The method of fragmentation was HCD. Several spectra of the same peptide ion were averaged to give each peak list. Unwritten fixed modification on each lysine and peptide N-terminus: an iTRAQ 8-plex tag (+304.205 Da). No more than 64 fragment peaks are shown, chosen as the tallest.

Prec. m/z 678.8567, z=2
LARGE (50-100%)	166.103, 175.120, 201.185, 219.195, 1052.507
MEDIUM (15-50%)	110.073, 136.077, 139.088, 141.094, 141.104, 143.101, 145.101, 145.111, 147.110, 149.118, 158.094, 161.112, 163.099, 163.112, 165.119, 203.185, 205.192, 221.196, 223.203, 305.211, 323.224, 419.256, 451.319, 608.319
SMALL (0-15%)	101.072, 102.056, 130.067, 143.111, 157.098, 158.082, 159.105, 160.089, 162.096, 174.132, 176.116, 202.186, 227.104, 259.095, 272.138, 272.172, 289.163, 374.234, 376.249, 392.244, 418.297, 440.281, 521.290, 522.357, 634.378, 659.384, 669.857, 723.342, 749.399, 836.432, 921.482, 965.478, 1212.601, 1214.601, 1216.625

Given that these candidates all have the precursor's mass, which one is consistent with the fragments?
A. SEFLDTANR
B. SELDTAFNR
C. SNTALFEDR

The answer is B.

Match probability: 0.99
Fragment matches: 102.056 imm E, 158.094 y1-NH3+, 175.120 y1+, 272.138 y2-NH3+, 289.163 y2+, 305.211 intact tag, 392.244 b1+, 521.290 b2+, 608.319 y5+, 634.378 b3+, 669.857 parent-H2O++, 723.342 y6+, 749.399 b4+, 836.432 y7+, 921.482 b6+, 965.478 y8+